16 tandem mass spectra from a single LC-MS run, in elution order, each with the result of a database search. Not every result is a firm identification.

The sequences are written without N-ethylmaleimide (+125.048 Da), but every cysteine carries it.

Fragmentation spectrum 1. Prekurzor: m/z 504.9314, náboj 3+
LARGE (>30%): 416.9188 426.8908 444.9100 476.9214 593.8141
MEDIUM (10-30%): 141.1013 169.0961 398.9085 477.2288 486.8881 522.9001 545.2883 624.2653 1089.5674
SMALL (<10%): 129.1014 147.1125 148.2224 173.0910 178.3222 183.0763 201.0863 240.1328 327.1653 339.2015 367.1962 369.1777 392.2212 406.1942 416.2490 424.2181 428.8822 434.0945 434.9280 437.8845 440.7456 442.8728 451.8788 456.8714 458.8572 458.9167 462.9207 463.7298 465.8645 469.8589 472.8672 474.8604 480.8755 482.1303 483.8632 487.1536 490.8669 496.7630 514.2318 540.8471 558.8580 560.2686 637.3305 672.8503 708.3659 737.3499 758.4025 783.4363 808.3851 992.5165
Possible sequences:
  PAASPPPHAEAAPATK [0.99]
Chemical formula: C67H105N19O21
Error: -0.6 ppm
Bonds covered: 9 of 15
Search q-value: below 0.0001
Neutral mass: 1511.772 Da
Fragment annotation: y1+ at 147.1125 | y4+ at 416.2490 | y8+ at 758.4025 | y10+ at 992.5165 | y10++ at 496.7630 | y11+ at 1089.5674 | y11++ at 545.2883 | y12++ at 593.8141 | y13++ at 637.3305 | y14++ at 672.8503 | y15++ at 708.3659 | b2+ at 169.0961 | b3+ at 240.1328 | b4+ at 327.1653 | b5+ at 424.2181 | y1-H2O+ at 129.1014 | a2+ at 141.1013 | internal EAAP at 369.1777

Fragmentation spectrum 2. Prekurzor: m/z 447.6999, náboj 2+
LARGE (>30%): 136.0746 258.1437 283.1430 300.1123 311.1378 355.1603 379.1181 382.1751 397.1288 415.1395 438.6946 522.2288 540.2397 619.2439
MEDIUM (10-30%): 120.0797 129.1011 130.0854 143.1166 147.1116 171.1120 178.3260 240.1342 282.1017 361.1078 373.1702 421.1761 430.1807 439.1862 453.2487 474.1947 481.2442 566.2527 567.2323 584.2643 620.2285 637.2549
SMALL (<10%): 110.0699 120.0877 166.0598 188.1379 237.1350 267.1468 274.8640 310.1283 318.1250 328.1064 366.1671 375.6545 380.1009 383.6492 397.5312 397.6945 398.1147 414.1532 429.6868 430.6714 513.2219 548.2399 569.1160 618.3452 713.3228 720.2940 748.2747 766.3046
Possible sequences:
  YFAVNEK with an aluminium ion in place of three protons (+23.958 Da); the site is not settled [0.90]
Neutral mass: 893.385 Da
Fragment annotation: y1+ at 147.1116 | y2+ at 300.1123 | y3+ at 414.1532 | y4+ at 513.2219 | y5+ at 584.2643 | y6++ at 366.1671 | b2+ at 311.1378 | b3+ at 382.1751 | b4+ at 481.2442 | b6+ at 748.2747 | y1-H2O+ at 129.1011 | y1-NH3+ at 130.0854 | y2-H2O+ at 282.1017 | y3-NH3+ at 397.1288 | y5-H2O+ at 566.2527 | y5-NH3+ at 567.2323 | y6-H2O+ at 713.3228 | a2+ at 283.1430 | a4+ at 453.2487 | a6+ at 720.2940 | precursor-H2O++ at 438.6946 | precursor-NH3++ at 439.1862 | internal AV-CO at 143.1166 | internal AV at 171.1120 | F immonium at 120.0797 | Y immonium at 136.0746

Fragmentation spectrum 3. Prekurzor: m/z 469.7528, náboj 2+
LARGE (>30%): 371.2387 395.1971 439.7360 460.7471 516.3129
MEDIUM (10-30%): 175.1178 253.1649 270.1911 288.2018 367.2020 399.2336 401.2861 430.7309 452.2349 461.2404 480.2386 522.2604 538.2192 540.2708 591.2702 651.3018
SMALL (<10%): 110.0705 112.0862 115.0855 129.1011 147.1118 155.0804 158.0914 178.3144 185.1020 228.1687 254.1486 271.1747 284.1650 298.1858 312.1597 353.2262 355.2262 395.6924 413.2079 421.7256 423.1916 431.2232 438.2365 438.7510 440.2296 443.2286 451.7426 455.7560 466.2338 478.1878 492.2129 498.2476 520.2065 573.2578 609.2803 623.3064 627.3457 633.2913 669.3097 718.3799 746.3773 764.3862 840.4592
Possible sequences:
  IREDLLR plus an aluminium ion in place of three protons (+23.958 Da), site not determined [0.90]
Neutral mass: 937.491 Da
Fragment annotation: y1+ at 175.1178 | y2+ at 288.2018 | y3+ at 401.2861 | y4+ at 516.3129 | y5+ at 669.3097 | y6++ at 413.2079 | b2+ at 270.1911 | b3+ at 423.1916 | b4+ at 538.2192 | b5+ at 651.3018 | b6+ at 764.3862 | y1-NH3+ at 158.0914 | y2-NH3+ at 271.1747 | b2-NH3+ at 253.1649 | b4-H2O+ at 520.2065 | b5-H2O+ at 633.2913 | b6-H2O+ at 746.3773 | a3+ at 395.1971 | a5+ at 623.3064 | precursor-H2O++ at 460.7471 | precursor-NH3++ at 461.2404 | R-NH3 immonium at 112.0862

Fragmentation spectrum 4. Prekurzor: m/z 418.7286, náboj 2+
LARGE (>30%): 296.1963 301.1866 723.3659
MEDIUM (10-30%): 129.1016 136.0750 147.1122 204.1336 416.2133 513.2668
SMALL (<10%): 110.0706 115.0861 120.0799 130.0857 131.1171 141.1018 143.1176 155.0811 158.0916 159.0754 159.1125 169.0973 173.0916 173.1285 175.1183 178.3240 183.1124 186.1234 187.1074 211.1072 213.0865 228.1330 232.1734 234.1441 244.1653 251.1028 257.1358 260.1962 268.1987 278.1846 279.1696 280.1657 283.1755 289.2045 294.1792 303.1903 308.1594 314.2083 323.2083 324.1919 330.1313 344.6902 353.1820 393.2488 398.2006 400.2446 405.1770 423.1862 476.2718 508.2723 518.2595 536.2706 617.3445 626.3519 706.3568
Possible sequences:
  LN[Ammonia-loss]LPDPGK [0.75]
Neutral mass: 835.443 Da
Fragment annotation: y1+ at 147.1122 | y2+ at 204.1336 | y3+ at 301.1866 | y4+ at 416.2133 | y5+ at 513.2668 | y5++ at 257.1358 | y6+ at 626.3519 | y7+ at 723.3659 | b2+ at 211.1072 | b3+ at 324.1919 | b5+ at 536.2706 | y1-H2O+ at 129.1016 | y1-NH3+ at 130.0857 | y2-H2O+ at 186.1234 | y2-NH3+ at 187.1074 | y3-H2O+ at 283.1755 | y4-H2O+ at 398.2006 | y7-H2O++ at 353.1820 | b5-H2O+ at 518.2595 | a2+ at 183.1124 | a3+ at 296.1963 | a5+ at 508.2723 | internal PG at 155.0811 | internal PD at 213.0865 | internal N[Ammonia-loss]LP at 308.1594 | internal N[Ammonia-loss]LPD at 423.1862

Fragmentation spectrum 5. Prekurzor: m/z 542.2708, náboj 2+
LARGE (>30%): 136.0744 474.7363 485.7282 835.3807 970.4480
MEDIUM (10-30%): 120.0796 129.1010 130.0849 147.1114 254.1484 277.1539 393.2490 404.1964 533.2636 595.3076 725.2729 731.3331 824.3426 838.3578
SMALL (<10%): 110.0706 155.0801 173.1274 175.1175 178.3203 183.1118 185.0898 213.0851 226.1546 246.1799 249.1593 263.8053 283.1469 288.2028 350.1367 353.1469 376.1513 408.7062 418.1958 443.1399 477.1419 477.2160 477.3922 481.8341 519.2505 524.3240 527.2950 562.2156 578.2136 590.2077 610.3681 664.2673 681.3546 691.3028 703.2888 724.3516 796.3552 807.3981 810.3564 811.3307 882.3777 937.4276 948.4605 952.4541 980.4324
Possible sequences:
  LYT[Dehydrated]ESDFVK [0.90]
Chemical formula: C51H74N10O16
Error: -1.3 ppm
Bonds covered: 7 of 8
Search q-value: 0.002
Neutral mass: 1082.527 Da
Fragment annotation: y1+ at 147.1114 | y2+ at 246.1799 | y3+ at 393.2490 | y5+ at 595.3076 | y6+ at 724.3516 | y7++ at 404.1964 | y8+ at 970.4480 | y8++ at 485.7282 | b2+ at 277.1539 | b7+ at 838.3578 | b8+ at 937.4276 | y1-H2O+ at 129.1010 | y1-NH3+ at 130.0849 | y8-NH3++ at 477.2160 | a2+ at 249.1593 | precursor-H2O++ at 533.2636 | internal T[Dehydrated]E-CO at 185.0898 | internal T[Dehydrated]E at 213.0851 | internal SDF at 350.1367 | internal YT[Dehydrated]E at 376.1513 | F immonium at 120.0796 | Y immonium at 136.0744

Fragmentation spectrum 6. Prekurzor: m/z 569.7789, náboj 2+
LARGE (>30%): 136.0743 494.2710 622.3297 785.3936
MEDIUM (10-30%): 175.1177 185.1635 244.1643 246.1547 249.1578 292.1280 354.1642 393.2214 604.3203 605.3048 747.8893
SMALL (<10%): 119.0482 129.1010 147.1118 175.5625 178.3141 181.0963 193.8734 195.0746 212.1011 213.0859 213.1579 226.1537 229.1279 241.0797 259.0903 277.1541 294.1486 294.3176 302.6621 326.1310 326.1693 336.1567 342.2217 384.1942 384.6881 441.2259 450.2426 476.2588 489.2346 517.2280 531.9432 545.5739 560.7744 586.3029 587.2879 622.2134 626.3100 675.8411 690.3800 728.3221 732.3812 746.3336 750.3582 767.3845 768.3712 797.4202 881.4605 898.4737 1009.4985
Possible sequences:
  EE[Dehydrated]LYQTFAR [0.55]
  E[Dehydrated]ELYQTFAR [0.35]
These differ only in where the modification sits.
Neutral mass: 1137.543 Da
Fragment annotation for the first candidate: y1+ at 175.1177 | y2+ at 246.1547 | y3+ at 393.2214 | y4+ at 494.2710 | y5+ at 622.3297 | y6+ at 785.3936 | y7+ at 898.4737 | y8+ at 1009.4985 | b2+ at 241.0797 | b3+ at 354.1642 | b4+ at 517.2280 | b6+ at 746.3336 | y2-NH3+ at 229.1279 | y4-H2O+ at 476.2588 | y5-H2O+ at 604.3203 | y5-NH3+ at 605.3048 | y5-H2O++ at 302.6621 | y6-H2O+ at 767.3845 | y6-NH3+ at 768.3712 | y6-H2O++ at 384.1942 | y6-NH3++ at 384.6881 | y7-NH3+ at 881.4605 | y7-NH3++ at 441.2259 | b3-H2O+ at 336.1567 | b6-H2O+ at 728.3221 | a2+ at 213.0859 | a3+ at 326.1693 | a4+ at 489.2346 | precursor-H2O++ at 560.7744 | internal LY-CO at 249.1578 | internal LY at 277.1541 | internal YQ at 292.1280 | Y immonium at 136.0743

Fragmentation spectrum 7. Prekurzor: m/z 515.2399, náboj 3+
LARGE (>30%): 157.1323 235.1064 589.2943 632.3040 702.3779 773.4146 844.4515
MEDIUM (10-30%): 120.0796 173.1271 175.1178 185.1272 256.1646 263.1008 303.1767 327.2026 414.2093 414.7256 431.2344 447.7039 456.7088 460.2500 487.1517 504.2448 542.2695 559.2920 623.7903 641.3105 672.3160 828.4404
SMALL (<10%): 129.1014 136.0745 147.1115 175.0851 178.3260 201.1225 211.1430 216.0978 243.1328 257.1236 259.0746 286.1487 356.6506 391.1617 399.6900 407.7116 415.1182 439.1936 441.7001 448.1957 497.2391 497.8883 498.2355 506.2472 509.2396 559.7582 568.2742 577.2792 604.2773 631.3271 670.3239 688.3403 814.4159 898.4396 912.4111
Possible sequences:
  DFQQLSLEQQQR with an aluminium ion in place of three protons (+23.958 Da) (unlocalised) [0.90]
Neutral mass: 1542.698 Da
Fragment annotation: y1+ at 175.1178 | y2+ at 303.1767 | y3+ at 431.2344 | y4+ at 559.2920 | y5++ at 356.6506 | y7+ at 912.4111 | y7++ at 456.7088 | y9++ at 577.2792 | y10++ at 641.3105 | b2+ at 263.1008 | b3+ at 391.1617 | b5+ at 632.3040 | y2-NH3+ at 286.1487 | y3-NH3+ at 414.2093 | y4-NH3+ at 542.2695 | y7-H2O++ at 447.7039 | y7-NH3++ at 448.1957 | y8-H2O++ at 504.2448 | y9-H2O++ at 568.2742 | b7-H2O+ at 814.4159 | a2+ at 235.1064 | precursor-H2O+++ at 509.2396 | F immonium at 120.0796

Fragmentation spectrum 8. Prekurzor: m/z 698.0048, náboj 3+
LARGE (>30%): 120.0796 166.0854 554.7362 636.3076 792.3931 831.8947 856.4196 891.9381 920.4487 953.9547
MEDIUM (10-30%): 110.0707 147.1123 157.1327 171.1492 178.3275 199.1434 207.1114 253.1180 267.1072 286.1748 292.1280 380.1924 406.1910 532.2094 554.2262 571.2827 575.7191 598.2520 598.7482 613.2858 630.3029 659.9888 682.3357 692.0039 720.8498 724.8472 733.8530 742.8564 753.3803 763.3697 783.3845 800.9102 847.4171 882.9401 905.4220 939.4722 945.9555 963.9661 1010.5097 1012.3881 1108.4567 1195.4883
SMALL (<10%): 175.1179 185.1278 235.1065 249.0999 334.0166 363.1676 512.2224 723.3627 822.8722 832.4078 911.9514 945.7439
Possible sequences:
  EHLYWHRPYTTVQAGSF [0.99]
Chemical formula: C98H134N26O26
Error: -1.8 ppm
Bonds covered: 9 of 16
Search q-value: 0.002
Neutral mass: 2090.993 Da
Fragment annotation: y1+ at 166.0854 | y2+ at 253.1180 | y12++ at 682.3357 | b2+ at 267.1072 | b3+ at 380.1924 | b11++ at 742.8564 | b12++ at 792.3931 | b13++ at 856.4196 | b14++ at 891.9381 | b15++ at 920.4487 | b16++ at 963.9661 | y2-H2O+ at 235.1065 | y3-H2O+ at 292.1280 | y4-H2O+ at 363.1676 | b2-H2O+ at 249.0999 | b11-H2O++ at 733.8530 | b12-H2O++ at 783.3845 | b13-H2O++ at 847.4171 | b14-H2O++ at 882.9401 | precursor-H2O+++ at 692.0039 | H immonium at 110.0707 | F immonium at 120.0796

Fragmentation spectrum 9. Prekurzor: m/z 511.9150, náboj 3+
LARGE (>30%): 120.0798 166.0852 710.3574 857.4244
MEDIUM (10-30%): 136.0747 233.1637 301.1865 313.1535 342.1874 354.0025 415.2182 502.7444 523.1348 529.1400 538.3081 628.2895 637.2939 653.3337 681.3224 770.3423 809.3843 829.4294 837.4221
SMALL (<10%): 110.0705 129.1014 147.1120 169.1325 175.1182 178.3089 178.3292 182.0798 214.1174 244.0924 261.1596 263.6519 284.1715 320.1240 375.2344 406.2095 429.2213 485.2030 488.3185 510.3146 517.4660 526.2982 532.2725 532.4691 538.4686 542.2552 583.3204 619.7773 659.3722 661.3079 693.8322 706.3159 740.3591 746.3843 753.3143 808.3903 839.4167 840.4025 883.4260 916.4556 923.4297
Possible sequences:
  FIENFINNEEHK [0.95]
Chemical formula: C69H100N18O22
Error: -1.8 ppm
Bonds covered: 7 of 11
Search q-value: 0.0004
Neutral mass: 1532.723 Da
Fragment annotation: y1+ at 147.1120 | y2+ at 284.1715 | y4+ at 542.2552 | y6+ at 770.3423 | y7+ at 883.4260 | y10++ at 637.2939 | y11++ at 693.8322 | b2+ at 261.1596 | y1-H2O+ at 129.1014 | y6-NH3+ at 753.3143 | y10-H2O++ at 628.2895 | b6-H2O+ at 746.3843 | a2+ at 233.1637 | H immonium at 110.0705 | F immonium at 120.0798

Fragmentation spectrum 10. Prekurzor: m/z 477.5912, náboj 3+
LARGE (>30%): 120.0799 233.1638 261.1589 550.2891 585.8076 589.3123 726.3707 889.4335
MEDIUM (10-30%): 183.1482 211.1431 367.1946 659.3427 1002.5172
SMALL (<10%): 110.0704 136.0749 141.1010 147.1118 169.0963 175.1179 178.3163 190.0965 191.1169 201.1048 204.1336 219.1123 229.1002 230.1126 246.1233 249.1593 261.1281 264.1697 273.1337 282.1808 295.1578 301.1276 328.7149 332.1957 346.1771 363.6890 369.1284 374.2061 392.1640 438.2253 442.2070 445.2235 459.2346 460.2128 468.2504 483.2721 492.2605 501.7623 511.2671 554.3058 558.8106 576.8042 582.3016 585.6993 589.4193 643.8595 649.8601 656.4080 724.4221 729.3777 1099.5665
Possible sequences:
  LFAPIYHPSMVR [0.99]
Chemical formula: C68H103N17O15S
Error: -1.6 ppm
Bonds covered: 9 of 11
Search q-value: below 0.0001
Neutral mass: 1429.752 Da
Fragment annotation: y1+ at 175.1179 | y4+ at 492.2605 | y5+ at 589.3123 | y5++ at 295.1578 | y6+ at 726.3707 | y6++ at 363.6890 | y7+ at 889.4335 | y7++ at 445.2235 | y8+ at 1002.5172 | y8++ at 501.7623 | y9+ at 1099.5665 | y9++ at 550.2891 | y9+++ at 367.1946 | y10++ at 585.8076 | y11++ at 659.3427 | b2+ at 261.1589 | b3+ at 332.1957 | y10-H2O++ at 576.8042 | a2+ at 233.1638 | internal AP-CO at 141.1010 | internal AP at 169.0963 | internal PI-CO at 183.1482 | internal FA-CO at 191.1169 | internal PI at 211.1431 | internal FA at 219.1123 | internal YH-CO at 273.1337 | internal API at 282.1808 | internal YH at 301.1276 | internal PIY at 374.2061 | internal PIYH at 511.2671 | H immonium at 110.0704 | F immonium at 120.0799 | Y immonium at 136.0749

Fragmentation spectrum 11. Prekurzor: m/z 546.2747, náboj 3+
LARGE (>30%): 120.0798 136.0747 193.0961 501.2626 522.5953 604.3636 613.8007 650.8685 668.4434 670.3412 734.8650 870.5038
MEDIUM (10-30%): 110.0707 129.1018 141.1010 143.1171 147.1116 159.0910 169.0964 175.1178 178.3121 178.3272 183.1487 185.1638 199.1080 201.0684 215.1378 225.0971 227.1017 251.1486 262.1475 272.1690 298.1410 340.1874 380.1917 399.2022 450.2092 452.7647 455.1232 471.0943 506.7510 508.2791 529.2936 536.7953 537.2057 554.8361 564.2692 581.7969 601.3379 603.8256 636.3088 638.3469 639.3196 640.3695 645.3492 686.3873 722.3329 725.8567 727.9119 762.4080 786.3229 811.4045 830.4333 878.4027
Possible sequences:
  APELVDLIH[Oxidation]SHSM[Oxidation]R [0.35]
  APELVDLIHSH[Oxidation]SM[Oxidation]R [0.35]
  APELVDLIH[Oxidation]SH[Oxidation]SMR [0.05]
These differ only in where the modification sits.
Neutral mass: 1635.802 Da
Fragment annotation for the first candidate: y1+ at 175.1178 | y6+ at 786.3229 | y7++ at 450.2092 | y8++ at 506.7510 | y9++ at 564.2692 | y10++ at 613.8007 | y11++ at 670.3412 | y12++ at 734.8650 | y13+++ at 522.5953 | b2+ at 169.0964 | b3+ at 298.1410 | y6-CH4SO+ at 722.3329 | y10-CH4SO++ at 581.7969 | y12-H2O++ at 725.8567 | a2+ at 141.1010 | internal PEL at 340.1874 | H immonium at 110.0707

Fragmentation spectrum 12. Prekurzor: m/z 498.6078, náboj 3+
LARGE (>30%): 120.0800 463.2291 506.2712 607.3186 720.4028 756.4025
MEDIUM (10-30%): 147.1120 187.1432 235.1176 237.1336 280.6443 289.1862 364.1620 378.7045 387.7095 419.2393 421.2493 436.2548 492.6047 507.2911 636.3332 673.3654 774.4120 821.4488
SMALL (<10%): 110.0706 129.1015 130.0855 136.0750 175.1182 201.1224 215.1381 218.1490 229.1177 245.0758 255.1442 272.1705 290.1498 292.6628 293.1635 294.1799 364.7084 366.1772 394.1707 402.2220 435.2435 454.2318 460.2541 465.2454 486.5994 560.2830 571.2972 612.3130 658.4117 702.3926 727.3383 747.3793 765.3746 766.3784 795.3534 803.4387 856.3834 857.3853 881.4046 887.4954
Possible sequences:
  PHEVPLTLTSFPR [0.99]
Chemical formula: C69H108N18O19
Error: -1.5 ppm
Bonds covered: 11 of 12
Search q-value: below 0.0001
Neutral mass: 1492.802 Da
Fragment annotation: y1+ at 175.1182 | y2+ at 272.1705 | y3+ at 419.2393 | y4+ at 506.2712 | y5+ at 607.3186 | y6+ at 720.4028 | y7+ at 821.4488 | b2+ at 235.1176 | b3+ at 364.1620 | b4+ at 463.2291 | b5+ at 560.2830 | b5++ at 280.6443 | b6+ at 673.3654 | b7+ at 774.4120 | b7++ at 387.7095 | b8+ at 887.4954 | y2-NH3+ at 255.1442 | y6-H2O+ at 702.3926 | y7-H2O+ at 803.4387 | y7-H2O++ at 402.2220 | y9-H2O++ at 507.2911 | b7-H2O+ at 756.4025 | b7-H2O++ at 378.7045 | b8-H2O++ at 435.2435 | precursor-H2O+++ at 492.6047 | internal LT-CO at 187.1432 | internal EV-CO at 201.1224 | internal LT at 215.1381 | internal EV at 229.1177 | internal HEV at 366.1772 | H immonium at 110.0706 | F immonium at 120.0800

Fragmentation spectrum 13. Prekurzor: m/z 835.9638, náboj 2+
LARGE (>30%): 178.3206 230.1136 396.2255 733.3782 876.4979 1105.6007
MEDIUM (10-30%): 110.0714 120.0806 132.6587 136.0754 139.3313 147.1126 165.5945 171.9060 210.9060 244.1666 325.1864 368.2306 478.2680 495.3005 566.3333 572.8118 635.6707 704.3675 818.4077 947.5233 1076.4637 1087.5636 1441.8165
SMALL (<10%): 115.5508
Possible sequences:
  APNLVAPASGVHITLPN [0.90]
Chemical formula: C75H123N21O22
Error: -1.3 ppm
Bonds covered: 3 of 16
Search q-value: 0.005
Neutral mass: 1669.913 Da
Fragment annotation: y2+ at 230.1136 | y11+ at 1105.6007 | b4+ at 396.2255 | b6+ at 566.3333 | b15+ at 1441.8165 | y3-H2O+ at 325.1864 | b5-NH3+ at 478.2680 | a4+ at 368.2306 | H immonium at 110.0714

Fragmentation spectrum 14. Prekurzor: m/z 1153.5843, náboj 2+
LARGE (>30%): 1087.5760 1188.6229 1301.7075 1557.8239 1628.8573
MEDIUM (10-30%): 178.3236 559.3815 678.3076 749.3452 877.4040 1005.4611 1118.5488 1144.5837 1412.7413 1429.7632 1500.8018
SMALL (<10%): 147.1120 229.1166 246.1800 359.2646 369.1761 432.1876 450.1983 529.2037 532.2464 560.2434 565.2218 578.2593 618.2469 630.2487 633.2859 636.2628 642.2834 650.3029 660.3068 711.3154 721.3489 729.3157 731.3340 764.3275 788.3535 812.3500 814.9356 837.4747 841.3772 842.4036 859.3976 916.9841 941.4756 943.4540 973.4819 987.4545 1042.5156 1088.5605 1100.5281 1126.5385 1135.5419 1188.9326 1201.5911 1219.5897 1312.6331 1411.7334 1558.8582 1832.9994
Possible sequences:
  LDASSGFAGAQITPH[Oxidation]YDSLLVK [0.65]
  LDASSGFAGAQITP[Oxidation]HYDSLLVK [0.10]
These differ only in where the modification sits.
Neutral mass: 2305.154 Da
Fragment annotation for the first candidate: y1+ at 147.1120 | y2+ at 246.1800 | y3+ at 359.2646 | y5+ at 559.3815 | y7+ at 837.4747 | y9+ at 1087.5760 | y10+ at 1188.6229 | y11+ at 1301.7075 | y12+ at 1429.7632 | y13+ at 1500.8018 | y14+ at 1557.8239 | y15+ at 1628.8573 | y15++ at 814.9356 | y17++ at 916.9841 | b2+ at 229.1166 | b7+ at 678.3076 | b8+ at 749.3452 | b10+ at 877.4040 | b11+ at 1005.4611 | b12+ at 1118.5488 | b13+ at 1219.5897 | y12-NH3+ at 1412.7413 | b4-H2O+ at 369.1761 | b8-H2O+ at 731.3340 | b9-H2O+ at 788.3535 | b10-H2O+ at 859.3976 | b11-H2O+ at 987.4545 | b12-H2O+ at 1100.5281 | b13-H2O+ at 1201.5911 | a8+ at 721.3489 | precursor-H2O++ at 1144.5837 | internal PH[Oxidation]YD at 529.2037 | internal PH[Oxidation]YDSL at 729.3157

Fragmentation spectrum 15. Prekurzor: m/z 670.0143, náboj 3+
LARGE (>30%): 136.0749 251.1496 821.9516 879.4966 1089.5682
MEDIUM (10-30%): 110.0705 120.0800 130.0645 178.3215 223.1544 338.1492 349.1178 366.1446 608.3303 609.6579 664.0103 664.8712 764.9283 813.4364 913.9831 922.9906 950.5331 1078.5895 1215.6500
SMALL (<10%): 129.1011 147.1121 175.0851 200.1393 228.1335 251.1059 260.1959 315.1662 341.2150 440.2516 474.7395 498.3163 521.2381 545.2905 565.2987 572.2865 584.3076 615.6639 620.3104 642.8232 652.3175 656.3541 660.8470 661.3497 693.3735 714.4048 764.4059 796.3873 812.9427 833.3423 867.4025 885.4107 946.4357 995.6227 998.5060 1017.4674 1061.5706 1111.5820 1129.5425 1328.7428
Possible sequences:
  YW[Oxidation]NTVIHQAPFFEVIK [0.90]
Chemical formula: C98H138N22O24
Error: -2.2 ppm
Bonds covered: 11 of 15
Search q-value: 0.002
Neutral mass: 2007.021 Da
Fragment annotation: y1+ at 147.1121 | y2+ at 260.1959 | y7+ at 879.4966 | y7++ at 440.2516 | y8+ at 950.5331 | y9+ at 1078.5895 | y10+ at 1215.6500 | y10++ at 608.3303 | y11+ at 1328.7428 | y11++ at 664.8712 | y12++ at 714.4048 | y13++ at 764.9283 | y14++ at 821.9516 | y15++ at 922.9906 | y15+++ at 615.6639 | b2+ at 366.1446 | b9+ at 1129.5425 | y1-H2O+ at 129.1011 | y9-NH3+ at 1061.5706 | y11-NH3++ at 656.3541 | y14-H2O++ at 812.9427 | y14-NH3++ at 813.4364 | y15-H2O++ at 913.9831 | b8-NH3++ at 521.2381 | a2+ at 338.1492 | precursor-H2O+++ at 664.0103 | internal IH-CO at 223.1544 | internal IH at 251.1496 | internal NTV at 315.1662 | internal PFFEV at 620.3104 | H immonium at 110.0705 | F immonium at 120.0800 | Y immonium at 136.0749

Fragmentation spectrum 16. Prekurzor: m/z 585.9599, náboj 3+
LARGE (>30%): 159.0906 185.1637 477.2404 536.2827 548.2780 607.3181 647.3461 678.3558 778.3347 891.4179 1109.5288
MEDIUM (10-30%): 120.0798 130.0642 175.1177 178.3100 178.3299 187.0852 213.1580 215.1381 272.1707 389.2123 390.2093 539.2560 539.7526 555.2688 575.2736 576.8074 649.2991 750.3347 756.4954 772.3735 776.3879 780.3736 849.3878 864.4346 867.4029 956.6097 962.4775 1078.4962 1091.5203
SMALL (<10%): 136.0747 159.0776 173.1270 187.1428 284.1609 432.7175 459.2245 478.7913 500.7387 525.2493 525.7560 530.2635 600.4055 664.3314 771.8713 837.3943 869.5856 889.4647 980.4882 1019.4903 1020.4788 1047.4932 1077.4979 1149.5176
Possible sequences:
  LVTDVLDSLEVASSQR, carrying an aluminium ion in place of three protons (+23.958 Da) at an undetermined site [0.90]
Neutral mass: 1754.858 Da
Fragment annotation: y1+ at 175.1177 | y3+ at 390.2093 | y4+ at 477.2404 | y5+ at 548.2780 | y6+ at 647.3461 | y7+ at 776.3879 | y8+ at 889.4647 | y12++ at 664.3314 | b2+ at 213.1580 | b7+ at 780.3736 | b8+ at 867.4029 | b9+ at 980.4882 | b10+ at 1109.5288 | y5-H2O+ at 530.2635 | b8-H2O+ at 849.3878 | b9-H2O+ at 962.4775 | b10-H2O+ at 1091.5203 | a2+ at 185.1637 | internal AS at 159.0776

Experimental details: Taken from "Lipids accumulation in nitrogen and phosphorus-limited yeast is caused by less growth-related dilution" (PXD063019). Species listed for the study: Yarrowia lipolytica and Rhodotorula toruloides. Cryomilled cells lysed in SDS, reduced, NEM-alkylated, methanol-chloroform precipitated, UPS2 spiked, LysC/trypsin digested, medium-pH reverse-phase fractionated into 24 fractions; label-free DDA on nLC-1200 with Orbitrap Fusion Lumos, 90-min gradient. The sample: strain: IFO0880; material: cells; method: label-free data-dependent acquisition, Orbitrap Fusion Lumos. Proteins were cut into peptides with trypsin. Fragmentation was done with HCD.